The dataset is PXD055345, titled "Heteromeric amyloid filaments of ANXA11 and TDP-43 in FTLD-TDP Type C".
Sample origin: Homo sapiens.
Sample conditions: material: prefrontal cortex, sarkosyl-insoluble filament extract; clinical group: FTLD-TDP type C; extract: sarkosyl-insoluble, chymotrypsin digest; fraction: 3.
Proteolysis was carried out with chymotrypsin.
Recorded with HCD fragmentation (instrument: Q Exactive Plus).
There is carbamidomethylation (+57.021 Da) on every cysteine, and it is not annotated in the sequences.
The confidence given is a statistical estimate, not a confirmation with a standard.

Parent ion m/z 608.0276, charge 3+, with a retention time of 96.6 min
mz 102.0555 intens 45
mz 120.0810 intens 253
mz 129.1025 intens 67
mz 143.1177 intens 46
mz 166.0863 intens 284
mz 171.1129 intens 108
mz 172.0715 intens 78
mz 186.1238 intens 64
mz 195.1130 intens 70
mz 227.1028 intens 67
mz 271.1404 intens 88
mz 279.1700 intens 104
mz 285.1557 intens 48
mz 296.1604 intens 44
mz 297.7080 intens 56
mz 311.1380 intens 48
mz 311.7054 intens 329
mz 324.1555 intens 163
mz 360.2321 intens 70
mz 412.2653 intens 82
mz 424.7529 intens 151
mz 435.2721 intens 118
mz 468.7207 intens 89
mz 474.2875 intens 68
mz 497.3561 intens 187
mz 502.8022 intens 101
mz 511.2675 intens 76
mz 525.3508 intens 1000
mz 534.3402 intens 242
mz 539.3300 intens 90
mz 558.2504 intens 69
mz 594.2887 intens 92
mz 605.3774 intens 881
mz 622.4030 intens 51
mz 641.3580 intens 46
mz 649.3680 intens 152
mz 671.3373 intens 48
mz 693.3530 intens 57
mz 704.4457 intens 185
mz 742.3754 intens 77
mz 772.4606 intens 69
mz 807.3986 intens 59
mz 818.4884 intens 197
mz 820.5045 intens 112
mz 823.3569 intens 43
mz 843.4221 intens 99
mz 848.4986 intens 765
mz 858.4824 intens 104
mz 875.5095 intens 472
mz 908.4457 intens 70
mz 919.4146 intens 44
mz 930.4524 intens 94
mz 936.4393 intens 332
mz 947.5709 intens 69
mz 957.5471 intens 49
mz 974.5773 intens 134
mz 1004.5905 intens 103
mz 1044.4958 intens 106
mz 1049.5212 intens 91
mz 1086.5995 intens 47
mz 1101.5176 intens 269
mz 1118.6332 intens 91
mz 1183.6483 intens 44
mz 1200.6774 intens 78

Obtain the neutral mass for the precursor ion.
Take the m/z, subtract 1.00728, multiply what remains by 3, and you get 1821.061 Da.

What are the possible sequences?
VRGVIPPEVGNVAVRLF, confident

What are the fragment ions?
166.0863 y1
279.1700 y2
435.2721 y3
534.3402 y4
605.3774 y5
704.4457 y6
818.4884 y7
875.5095 y8
974.5773 y9
1200.6774 y11
649.3680 y12++
412.2653 b4
525.3508 b5
622.4030 b6
311.7054 b6++
360.2321 b7++
848.4986 b8
424.7529 b8++
947.5709 b9
474.2875 b9++
1004.5905 b10
502.8022 b10++
1118.6332 b11
772.4606 b15++
858.4824 y8-NH3
957.5471 y9-NH3
1086.5995 y10-NH3
1183.6483 y11-NH3
120.0810 b2-NH3++
497.3561 a5
820.5045 a8
143.1177 internal VA-CO
171.1129 internal VA
172.0715 internal GN
195.1130 internal PP
227.1028 internal PE
271.1404 internal VGN
285.1557 internal NVA
324.1555 internal PPE
594.2887 internal PPEVGN
102.0555 imm E

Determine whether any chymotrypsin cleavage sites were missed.
1 missed: after L16.

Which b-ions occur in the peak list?
b4, b5, b6, b7, b8, b9, b10, b11 and b15.

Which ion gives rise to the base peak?
m/z 525.3508: b5, the first 5 residues (VRGVI), charge 1+.

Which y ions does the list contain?
y1, y2, y3, y4, y5, y6, y7, y8, y9, y11 and y12.